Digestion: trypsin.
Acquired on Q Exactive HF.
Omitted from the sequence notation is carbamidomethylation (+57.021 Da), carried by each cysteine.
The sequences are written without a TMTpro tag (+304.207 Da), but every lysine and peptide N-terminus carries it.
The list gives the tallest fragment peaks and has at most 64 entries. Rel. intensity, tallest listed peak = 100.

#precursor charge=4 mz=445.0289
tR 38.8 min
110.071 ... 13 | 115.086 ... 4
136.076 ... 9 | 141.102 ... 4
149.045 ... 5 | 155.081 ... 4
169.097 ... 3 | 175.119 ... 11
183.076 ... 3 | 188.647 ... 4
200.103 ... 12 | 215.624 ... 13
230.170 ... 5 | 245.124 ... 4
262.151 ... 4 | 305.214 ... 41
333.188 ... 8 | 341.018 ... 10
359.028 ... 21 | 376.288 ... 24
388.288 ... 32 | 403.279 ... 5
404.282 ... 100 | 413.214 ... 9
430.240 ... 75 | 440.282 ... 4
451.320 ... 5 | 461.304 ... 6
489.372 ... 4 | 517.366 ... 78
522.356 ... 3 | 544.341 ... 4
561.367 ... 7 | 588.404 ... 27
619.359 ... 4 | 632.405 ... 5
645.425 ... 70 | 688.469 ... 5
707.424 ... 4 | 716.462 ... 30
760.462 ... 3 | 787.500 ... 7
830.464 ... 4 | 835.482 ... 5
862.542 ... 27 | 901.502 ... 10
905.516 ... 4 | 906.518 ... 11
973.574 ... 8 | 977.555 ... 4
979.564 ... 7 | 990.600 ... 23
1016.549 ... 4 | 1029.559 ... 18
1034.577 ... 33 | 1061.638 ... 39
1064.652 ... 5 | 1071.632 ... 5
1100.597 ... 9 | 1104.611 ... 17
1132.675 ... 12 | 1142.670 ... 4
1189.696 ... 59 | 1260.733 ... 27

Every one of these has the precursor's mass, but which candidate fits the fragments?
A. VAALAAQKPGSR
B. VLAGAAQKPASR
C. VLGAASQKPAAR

Best fit: B

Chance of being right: 99%
Assigned peaks:
  175.119 y_1
  262.151 y_2
  333.188 y_3
  430.240 y_4
  215.624 y_4^2
  862.542 y_5
  990.600 y_6
  1061.638 y_7
  1132.675 y_8
  1189.696 y_9
  1260.733 y_10
  404.282 b_1
  517.366 b_2
  588.404 b_3
  645.425 b_4
  716.462 b_5
  787.500 b_6
  245.124 y_2-NH3
  413.214 y_4-NH3
  973.574 y_6-NH3
  376.288 a_1
  489.372 a_2
  688.469 a_5
  141.102 internal-PA-CO
  169.097 internal-PA
  200.103 internal-AQ
  561.367 internal-QK
  632.405 internal-AQK
  305.214 cleaved tag